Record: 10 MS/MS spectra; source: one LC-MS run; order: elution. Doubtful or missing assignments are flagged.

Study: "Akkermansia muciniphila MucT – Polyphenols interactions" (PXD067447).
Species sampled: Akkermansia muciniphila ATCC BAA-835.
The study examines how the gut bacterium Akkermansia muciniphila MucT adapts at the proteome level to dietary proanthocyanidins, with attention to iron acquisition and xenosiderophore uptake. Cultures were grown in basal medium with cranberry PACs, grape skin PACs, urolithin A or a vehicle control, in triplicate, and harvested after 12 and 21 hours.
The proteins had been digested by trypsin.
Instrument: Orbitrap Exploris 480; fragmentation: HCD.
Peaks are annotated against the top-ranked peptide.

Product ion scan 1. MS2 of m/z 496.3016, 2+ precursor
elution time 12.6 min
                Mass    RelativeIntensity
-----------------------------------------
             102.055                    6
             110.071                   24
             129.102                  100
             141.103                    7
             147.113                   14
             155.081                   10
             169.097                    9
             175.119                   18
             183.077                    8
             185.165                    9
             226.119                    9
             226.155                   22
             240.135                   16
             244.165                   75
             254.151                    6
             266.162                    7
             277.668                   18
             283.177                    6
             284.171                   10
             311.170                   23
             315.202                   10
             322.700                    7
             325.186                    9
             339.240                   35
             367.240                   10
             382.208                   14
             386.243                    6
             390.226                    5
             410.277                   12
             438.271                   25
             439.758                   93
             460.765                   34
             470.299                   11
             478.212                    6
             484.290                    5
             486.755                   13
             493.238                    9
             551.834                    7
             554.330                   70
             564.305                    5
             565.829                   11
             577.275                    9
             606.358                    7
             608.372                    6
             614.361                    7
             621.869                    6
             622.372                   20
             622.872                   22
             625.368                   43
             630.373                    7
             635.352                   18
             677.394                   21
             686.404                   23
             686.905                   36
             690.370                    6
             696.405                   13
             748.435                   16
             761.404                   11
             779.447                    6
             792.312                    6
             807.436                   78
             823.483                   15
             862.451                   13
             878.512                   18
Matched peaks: 147.113 is y1, 244.165 is y2, 315.202 is y3, 386.243 is y4, 554.330 is y6, 277.668 is y6 2+, 625.368 is y7, 696.405 is y8, 779.447 is y9, 390.226 is y9 2+, 878.512 is y10, 439.758 is y10 2+, 438.271 is b5, 606.358 is b7, 677.394 is b8, 748.435 is b9, 129.102 is y1-H2O, 226.155 is y2-H2O, 185.165 is a2, 410.277 is a5, 226.119 is internal T(-h2o)AA, 240.135 is internal AAP, 254.151 is internal VT(-h2o)A, 311.170 is internal AAPA, 325.186 is internal VT(-h2o)AA
Putative peptide: LVT(-h2o)AAPAAAPK
Probability correct: 0.90
Calculated monoisotopic mass: 990.5862 Da
Bond coverage: 9 of 10
Observed mass: 990.589 Da

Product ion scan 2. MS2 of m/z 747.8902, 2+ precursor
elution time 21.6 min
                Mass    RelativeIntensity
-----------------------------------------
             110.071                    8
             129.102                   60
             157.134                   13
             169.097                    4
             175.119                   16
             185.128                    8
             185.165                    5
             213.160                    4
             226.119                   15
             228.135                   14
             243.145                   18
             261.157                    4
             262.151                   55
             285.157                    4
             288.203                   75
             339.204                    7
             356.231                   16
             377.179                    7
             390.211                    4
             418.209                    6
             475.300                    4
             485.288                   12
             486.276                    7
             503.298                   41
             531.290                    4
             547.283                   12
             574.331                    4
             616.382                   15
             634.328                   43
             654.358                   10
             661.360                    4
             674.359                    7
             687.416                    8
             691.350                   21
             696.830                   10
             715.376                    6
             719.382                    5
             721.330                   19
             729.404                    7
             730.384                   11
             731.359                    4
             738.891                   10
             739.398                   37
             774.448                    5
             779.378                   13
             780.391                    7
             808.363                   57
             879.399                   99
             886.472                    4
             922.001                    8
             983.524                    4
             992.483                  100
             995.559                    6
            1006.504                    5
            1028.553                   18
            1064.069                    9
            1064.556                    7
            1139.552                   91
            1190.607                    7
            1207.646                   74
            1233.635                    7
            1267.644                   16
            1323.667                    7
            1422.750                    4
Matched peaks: 175.119 is y1, 262.151 is y2, 377.179 is y3, 547.283 is y5, 721.330 is y6, 808.363 is y7, 879.399 is y8, 992.483 is y9, 1139.552 is y10, 1267.644 is y11, 634.328 is y11 2+, 691.350 is y12 2+, 228.135 is b2, 356.231 is b3, 503.298 is b4, 616.382 is b5, 687.416 is b6, 774.448 is b7, 1233.635 is b11, 339.204 is b3-NH3, 485.288 is b4-H2O, 486.276 is b4-NH3, 475.300 is a4, 738.891 is precursor-H2O 2+, 157.134 is internal LA-CO, 185.128 is internal LA, 243.145 is internal NK, 390.211 is internal NKF
Putative peptide: INKFLASC(pam)GIDSR
Probability correct: 0.90
Calculated monoisotopic mass: 1493.7660 Da
Bond coverage: 11 of 12
Observed mass: 1493.766 Da

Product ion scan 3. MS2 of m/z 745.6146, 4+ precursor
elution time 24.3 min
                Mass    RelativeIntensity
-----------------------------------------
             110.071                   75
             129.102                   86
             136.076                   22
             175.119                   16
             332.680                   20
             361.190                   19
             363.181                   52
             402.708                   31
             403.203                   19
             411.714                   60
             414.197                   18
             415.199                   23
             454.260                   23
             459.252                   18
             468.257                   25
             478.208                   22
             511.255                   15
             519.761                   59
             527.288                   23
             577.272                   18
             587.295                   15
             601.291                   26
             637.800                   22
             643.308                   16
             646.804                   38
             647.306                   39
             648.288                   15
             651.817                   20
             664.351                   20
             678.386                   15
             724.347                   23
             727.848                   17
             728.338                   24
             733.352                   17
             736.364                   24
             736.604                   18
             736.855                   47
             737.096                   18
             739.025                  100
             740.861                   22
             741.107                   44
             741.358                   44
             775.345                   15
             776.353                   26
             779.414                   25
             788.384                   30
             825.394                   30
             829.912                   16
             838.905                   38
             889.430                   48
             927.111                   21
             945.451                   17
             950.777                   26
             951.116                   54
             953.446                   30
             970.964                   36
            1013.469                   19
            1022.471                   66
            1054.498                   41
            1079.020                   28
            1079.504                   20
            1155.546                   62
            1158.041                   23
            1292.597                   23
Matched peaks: 175.119 is y1, 363.181 is y3, 478.208 is y4, 577.272 is y5, 724.347 is y6, 825.394 is y7, 953.446 is y8, 1054.498 is y9, 1155.546 is y10, 1292.597 is y11, 646.804 is y11 2+, 788.384 is y14 2+, 838.905 is y15 2+, 889.430 is y16 2+, 970.964 is y17 2+, 1022.471 is y18 2+, 1079.020 is y19 2+, 1158.041 is y21 2+, 927.111 is y26 3+, 950.777 is y27 3+, 527.288 is b6, 664.351 is b7, 332.680 is b7 2+, 361.190 is b8 2+, 411.714 is b9 2+, 468.257 is b10 2+, 519.761 is b11 2+, 601.291 is b12 2+, 651.817 is b13 2+, 637.800 is y11-H2O 2+, 1013.469 is y18-H2O 2+, 402.708 is b9-H2O 2+, 403.203 is b9-NH3 2+, 459.252 is b10-H2O 2+, 643.308 is b13-NH3 2+, 736.855 is b15-H2O 2+, 740.861 is precursor-H2O 4+, 741.107 is precursor-NH3 4+, 110.071 is imm. H, 136.076 is imm. Y, 647.306 is y11 2+ iso1, 741.358 is precursor-NH3 4+ iso1, 951.116 is y27 3+ iso1
Putative peptide: KAGAQAHGTICYTTSPVHTTQTFVDMGR picked at isotope +1
Probability correct: 0.99
Calculated monoisotopic mass: 2977.4175 Da
Bond coverage: 21 of 27
Observed mass: 2978.429 Da (M+1 peak)

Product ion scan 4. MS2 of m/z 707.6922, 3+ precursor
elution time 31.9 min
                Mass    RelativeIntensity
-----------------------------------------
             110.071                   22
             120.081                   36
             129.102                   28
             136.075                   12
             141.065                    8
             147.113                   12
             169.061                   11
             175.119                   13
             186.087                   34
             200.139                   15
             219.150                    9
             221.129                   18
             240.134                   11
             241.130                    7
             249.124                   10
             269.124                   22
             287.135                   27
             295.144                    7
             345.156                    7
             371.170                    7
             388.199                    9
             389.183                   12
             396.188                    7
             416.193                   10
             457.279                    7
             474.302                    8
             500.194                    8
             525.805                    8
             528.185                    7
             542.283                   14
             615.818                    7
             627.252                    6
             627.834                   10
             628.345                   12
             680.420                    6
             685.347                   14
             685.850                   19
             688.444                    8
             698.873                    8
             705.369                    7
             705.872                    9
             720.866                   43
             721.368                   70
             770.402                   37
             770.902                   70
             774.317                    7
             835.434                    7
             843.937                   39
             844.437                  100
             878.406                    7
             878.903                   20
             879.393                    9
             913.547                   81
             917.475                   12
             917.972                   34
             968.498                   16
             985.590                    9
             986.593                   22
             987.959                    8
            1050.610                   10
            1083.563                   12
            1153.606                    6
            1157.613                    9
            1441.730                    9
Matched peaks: 175.119 is y1, 474.302 is y4, 688.444 is y6, 913.547 is y8, 457.279 is y8 2+, 1050.610 is y9, 525.805 is y9 2+, 1153.606 is y10, 627.834 is y11 2+, 685.347 is y12 2+, 720.866 is y13 2+, 770.402 is y14 2+, 843.937 is y15 2+, 917.475 is y16 2+, 186.087 is b2, 287.135 is b3, 169.061 is b2-NH3, 269.124 is b3-H2O, 416.193 is b4-H2O, 221.129 is internal TF-CO, 249.124 is internal TF, 295.144 is internal FF, 110.071 is imm. H, 120.081 is imm. F, 685.850 is y12 2+ iso1, 721.368 is y13 2+ iso1, 770.902 is y14 2+ iso1, 844.437 is y15 2+ iso1, 917.972 is y16 2+ iso1
Putative peptide: ANTFFVADTCHPQTISVIR picked at isotope +1
Probability correct: 0.99
Calculated monoisotopic mass: 2119.0521 Da
Bond coverage: 13 of 18
Observed mass: 2120.055 Da (M+1 peak)

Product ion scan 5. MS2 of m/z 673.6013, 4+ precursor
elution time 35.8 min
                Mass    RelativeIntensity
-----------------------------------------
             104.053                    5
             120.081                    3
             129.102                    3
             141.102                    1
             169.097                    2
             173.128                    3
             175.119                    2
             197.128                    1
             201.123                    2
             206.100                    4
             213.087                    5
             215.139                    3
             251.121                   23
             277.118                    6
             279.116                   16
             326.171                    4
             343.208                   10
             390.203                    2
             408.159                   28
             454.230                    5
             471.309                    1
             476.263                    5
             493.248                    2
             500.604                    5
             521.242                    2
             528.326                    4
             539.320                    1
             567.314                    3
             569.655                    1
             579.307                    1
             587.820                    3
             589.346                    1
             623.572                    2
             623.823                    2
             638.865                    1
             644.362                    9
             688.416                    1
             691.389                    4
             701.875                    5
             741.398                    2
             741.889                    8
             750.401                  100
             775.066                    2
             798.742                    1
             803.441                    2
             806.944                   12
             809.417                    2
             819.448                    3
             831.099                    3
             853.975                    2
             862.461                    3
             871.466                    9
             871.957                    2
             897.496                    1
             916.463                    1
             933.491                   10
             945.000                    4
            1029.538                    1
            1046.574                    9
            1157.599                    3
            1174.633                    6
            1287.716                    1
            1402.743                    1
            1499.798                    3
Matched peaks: no assignments
Putative peptide: unassigned
Observed mass: 2690.376 Da

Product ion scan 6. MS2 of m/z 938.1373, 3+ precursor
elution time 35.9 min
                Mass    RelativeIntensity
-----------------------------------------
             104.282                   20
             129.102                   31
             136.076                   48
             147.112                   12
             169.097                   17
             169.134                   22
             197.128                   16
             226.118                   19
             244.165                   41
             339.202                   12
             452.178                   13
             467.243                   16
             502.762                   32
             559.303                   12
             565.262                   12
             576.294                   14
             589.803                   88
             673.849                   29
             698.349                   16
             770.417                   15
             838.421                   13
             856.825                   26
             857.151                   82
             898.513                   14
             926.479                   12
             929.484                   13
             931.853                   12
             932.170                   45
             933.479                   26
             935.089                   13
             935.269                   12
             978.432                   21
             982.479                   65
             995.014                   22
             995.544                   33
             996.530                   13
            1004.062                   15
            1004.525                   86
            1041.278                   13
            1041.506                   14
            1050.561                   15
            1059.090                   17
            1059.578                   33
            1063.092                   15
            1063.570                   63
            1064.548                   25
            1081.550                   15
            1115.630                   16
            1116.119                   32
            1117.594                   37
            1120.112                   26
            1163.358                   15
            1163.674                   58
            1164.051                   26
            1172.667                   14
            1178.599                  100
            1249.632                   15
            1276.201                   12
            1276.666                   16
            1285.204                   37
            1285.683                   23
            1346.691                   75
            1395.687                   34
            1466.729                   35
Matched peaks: 576.294 is y4, 838.421 is y6, 982.479 is y8, 1081.550 is y9, 1178.599 is y10, 589.803 is y10 2+, 1249.632 is y11, 1346.691 is y12, 673.849 is y12 2+, 770.417 is b7, 933.479 is b8, 467.243 is b8 2+, 1004.525 is b9, 502.762 is b9 2+, 1117.594 is b10, 559.303 is b10 2+, 1395.687 is b12, 698.349 is b12 2+, 1466.729 is b13, 1041.506 is y19-H2O 2+, 169.097 is internal AP, 169.134 is internal PV-CO, 197.128 is internal PV, 136.076 is imm. Y
Putative peptide: QRLSDLGYAIYDAPAPVGSYVQC(pam)VR
Probability correct: 0.70
Lower-ranked matches: other 0.30
Observed mass: 2811.390 Da

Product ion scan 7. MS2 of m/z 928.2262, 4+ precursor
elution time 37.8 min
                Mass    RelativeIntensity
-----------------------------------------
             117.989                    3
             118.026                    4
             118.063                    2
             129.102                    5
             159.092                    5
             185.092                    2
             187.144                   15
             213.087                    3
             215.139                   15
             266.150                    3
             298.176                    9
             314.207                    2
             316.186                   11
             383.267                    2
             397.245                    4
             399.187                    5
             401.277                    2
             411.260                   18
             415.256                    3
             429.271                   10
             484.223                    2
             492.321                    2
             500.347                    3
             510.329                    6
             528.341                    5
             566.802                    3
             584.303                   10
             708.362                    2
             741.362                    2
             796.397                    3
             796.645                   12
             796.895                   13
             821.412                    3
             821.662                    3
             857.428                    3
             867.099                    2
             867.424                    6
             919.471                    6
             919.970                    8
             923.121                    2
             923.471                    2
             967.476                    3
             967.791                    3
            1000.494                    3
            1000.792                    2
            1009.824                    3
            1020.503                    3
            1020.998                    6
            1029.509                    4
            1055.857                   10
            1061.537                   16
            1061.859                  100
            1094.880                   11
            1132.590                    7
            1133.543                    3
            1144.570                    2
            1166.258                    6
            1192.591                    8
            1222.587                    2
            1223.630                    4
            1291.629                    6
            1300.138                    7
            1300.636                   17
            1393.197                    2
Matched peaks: 266.150 is y4 2+, 919.471 is y14 2+, 1020.503 is y16 2+, 1300.138 is y21 2+, 867.099 is y21 3+, 1061.537 is y27 3+, 215.139 is b2, 316.186 is b3, 429.271 is b4, 528.341 is b5, 1291.629 is y21-NH3 2+, 298.176 is b3-H2O, 411.260 is b4-H2O, 510.329 is b5-H2O, 187.144 is a2, 401.277 is a4, 500.347 is a5, 314.207 is internal TLV, 397.245 is internal LVPS, 399.187 is internal PSVD, 584.303 is internal PSVDGK, 159.092 is imm. W, 919.970 is y14 2+ iso1, 1020.998 is y16 2+ iso1, 1300.636 is y21 2+ iso1
Putative peptide: TLTLVPSVDGKPYALDSDGNC(pam)WRVYPFIERAR
Probability correct: 0.30
Lower-ranked matches: other 0.70
Observed mass: 3708.876 Da

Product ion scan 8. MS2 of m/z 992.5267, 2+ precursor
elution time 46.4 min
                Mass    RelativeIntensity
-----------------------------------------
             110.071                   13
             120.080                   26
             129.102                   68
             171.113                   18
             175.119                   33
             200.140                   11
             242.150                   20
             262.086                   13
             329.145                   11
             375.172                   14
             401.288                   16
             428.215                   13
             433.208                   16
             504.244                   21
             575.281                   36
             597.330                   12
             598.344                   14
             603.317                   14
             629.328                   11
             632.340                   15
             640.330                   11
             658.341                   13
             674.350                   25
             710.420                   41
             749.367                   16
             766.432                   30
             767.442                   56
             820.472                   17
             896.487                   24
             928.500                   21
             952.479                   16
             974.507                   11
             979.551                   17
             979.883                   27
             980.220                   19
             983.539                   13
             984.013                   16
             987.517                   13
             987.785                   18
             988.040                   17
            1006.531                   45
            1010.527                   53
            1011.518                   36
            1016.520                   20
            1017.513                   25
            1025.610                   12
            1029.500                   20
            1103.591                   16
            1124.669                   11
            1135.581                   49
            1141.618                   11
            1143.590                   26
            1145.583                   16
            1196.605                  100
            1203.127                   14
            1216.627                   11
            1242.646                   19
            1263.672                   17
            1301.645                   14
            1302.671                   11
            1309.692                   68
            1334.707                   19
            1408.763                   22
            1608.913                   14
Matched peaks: 175.119 is y1, 401.288 is y3, 710.420 is y6, 767.442 is y7, 896.487 is y8, 1010.527 is y9, 1196.605 is y10, 1309.692 is y11, 1408.763 is y12, 171.113 is b2, 242.150 is b3, 428.215 is b5, 575.281 is b6, 674.350 is b7, 329.145 is internal AAAD, 433.208 is internal ADFV, 120.080 is imm. F
Putative peptide: VAAADFVIWNEGPPDLLR picked at isotope +1
Probability correct: 0.99
Calculated monoisotopic mass: 1982.0262 Da
Bond coverage: 12 of 17
Observed mass: 1983.039 Da (M+1 peak)

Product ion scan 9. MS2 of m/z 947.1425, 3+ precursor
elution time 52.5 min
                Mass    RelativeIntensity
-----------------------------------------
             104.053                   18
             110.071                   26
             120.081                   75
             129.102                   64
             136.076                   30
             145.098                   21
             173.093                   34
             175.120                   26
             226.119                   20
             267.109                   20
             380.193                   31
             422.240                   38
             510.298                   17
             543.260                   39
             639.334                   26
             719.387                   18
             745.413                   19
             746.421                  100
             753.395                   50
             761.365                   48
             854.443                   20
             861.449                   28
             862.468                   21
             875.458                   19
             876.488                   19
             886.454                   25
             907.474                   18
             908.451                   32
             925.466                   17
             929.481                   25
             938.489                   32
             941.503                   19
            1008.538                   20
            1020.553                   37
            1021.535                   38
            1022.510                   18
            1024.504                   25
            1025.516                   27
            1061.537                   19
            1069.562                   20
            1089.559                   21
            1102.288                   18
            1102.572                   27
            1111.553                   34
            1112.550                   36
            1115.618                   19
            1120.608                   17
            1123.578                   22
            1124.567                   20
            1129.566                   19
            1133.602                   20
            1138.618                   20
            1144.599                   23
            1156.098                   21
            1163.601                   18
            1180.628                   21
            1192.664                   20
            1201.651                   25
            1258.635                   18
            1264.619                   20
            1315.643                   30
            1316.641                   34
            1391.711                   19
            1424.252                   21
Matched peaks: 422.240 is y4, 746.421 is y7, 861.449 is y8, 1024.504 is y9, 1111.553 is y10, 1258.635 is y11, 1315.643 is y12, 267.109 is b2, 380.193 is b3, 543.260 is b4, 753.395 is b6, 907.474 is b8, 1020.553 is b9, 1391.711 is b12, 129.102 is y1-H2O, 1115.618 is b10-H2O, 639.334 is internal PGLLEE, 104.053 is imm. M, 110.071 is imm. H, 120.081 is imm. F, 136.076 is imm. Y, 1025.516 is y9 iso1, 1112.550 is y10 iso1, 1316.641 is y12 iso1
Putative peptide: EHLYPIPGLLEEMGFSYDPQVGAFK picked at isotope +2
Probability correct: 0.99
Calculated monoisotopic mass: 2836.3782 Da
Bond coverage: 14 of 24
Observed mass: 2838.406 Da (M+2 peak)

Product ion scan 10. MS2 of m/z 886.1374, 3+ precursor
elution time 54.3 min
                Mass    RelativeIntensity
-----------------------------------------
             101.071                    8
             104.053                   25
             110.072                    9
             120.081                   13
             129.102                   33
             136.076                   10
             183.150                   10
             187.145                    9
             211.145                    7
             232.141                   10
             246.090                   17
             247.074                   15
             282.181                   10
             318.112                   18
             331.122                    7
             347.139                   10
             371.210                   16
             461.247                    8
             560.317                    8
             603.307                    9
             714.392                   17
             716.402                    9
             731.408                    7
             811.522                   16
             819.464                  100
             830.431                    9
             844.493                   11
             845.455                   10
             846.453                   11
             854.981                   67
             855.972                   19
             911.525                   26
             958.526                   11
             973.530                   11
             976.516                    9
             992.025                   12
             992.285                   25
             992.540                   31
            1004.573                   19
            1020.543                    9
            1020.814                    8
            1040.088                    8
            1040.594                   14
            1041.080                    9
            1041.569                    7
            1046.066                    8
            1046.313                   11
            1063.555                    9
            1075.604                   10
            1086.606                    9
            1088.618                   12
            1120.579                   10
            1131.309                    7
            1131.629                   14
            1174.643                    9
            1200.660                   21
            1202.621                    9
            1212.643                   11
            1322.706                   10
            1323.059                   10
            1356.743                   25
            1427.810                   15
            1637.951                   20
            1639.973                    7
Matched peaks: 232.141 is y2, 603.307 is y5, 731.408 is y6, 844.493 is y7, 973.530 is y8, 1086.606 is y9, 1200.660 is y10, 1356.743 is y12, 1427.810 is y13, 714.392 is y13 2+, 1637.951 is y15, 819.464 is y15 2+, 854.981 is y16 2+, 911.525 is y17 2+, 1004.573 is y18 2+, 1040.088 is y19 2+, 1075.604 is y20 2+, 247.074 is b2, 318.112 is b3, 1212.643 is b23 2+, 846.453 is y16-NH3 2+, 183.150 is internal PL-CO, 211.145 is internal PL, 282.181 is internal LAP, 371.210 is internal AWL, 104.053 is imm. M, 1040.594 is y19 2+ iso1
Putative peptide: MDASTAAWLAPLAGVNLELKEIEGR picked at isotope +1
Probability correct: 0.99
Calculated monoisotopic mass: 2654.3738 Da
Bond coverage: 17 of 24
Observed mass: 2655.390 Da (M+1 peak)